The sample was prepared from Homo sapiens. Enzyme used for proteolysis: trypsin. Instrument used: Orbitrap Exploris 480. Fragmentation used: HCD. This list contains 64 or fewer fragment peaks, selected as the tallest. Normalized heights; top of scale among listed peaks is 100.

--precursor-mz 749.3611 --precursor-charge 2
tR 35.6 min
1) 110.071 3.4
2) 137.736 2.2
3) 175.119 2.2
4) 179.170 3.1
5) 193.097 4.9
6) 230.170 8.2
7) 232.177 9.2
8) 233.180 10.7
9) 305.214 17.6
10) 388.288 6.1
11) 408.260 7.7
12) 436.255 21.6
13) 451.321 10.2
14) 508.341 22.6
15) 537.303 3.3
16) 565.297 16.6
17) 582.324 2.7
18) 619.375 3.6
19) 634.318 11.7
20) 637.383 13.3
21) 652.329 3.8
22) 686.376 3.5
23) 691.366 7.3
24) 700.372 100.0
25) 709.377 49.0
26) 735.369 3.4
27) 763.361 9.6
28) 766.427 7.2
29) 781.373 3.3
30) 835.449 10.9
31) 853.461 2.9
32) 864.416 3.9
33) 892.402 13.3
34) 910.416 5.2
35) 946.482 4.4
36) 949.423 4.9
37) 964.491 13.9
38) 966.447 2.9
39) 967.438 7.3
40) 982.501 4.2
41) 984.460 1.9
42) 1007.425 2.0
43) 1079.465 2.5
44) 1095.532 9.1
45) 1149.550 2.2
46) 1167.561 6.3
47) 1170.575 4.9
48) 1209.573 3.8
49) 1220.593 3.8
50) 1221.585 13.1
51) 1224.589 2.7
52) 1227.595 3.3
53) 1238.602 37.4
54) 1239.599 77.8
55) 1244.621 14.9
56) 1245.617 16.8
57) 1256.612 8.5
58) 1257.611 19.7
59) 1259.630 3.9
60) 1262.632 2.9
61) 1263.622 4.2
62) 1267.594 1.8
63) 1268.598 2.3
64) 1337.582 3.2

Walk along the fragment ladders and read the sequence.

Neutral precursor mass: 1496.708 Da, from m/z 749.3611 at charge 2+.

From a start of water plus a proton (19.018), the y ions read from the C-terminal end:
y1 451.321: +432.303 = K(+304.21)
y2 508.341: +57.020 = G
y3 637.383: +129.042 = E
y4 766.427: +129.044 = E
Going from the last y ion to the whole peptide (MH+): 731.29 = a stretch that the mass alone does not identify

b ions: N-terminus first, starting mass one proton (1.007):
b1 436.255: +435.248 = M with the terminal +304.21
b2 565.297: +129.042 = E

Between the cleavages of b 565.297 and y 766.427, by the precursor mass: 167.00 = S(+79.97)

Matched peptide: [TMTpro]-MES[Phospho]EEGK[TMTpro]. Calculated mass: 1496.708 Da.

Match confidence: 99%
Peak assignments: 700.372 is p-H3PO4²⁺; 508.341 is y2; 436.255 is b1; 305.214 is cleaved tag; 565.297 is b2; 964.491 is y6-H3PO4; 637.383 is y3; 892.402 is b5-H3PO4; 634.318 is b3-H3PO4; 835.449 is y5-H3PO4; 451.321 is y1; 763.361 is b4-H3PO4; 408.260 is a1; 766.427 is y4; 949.423 is b6-H3PO4; 619.375 is y3-H2O; 537.303 is a2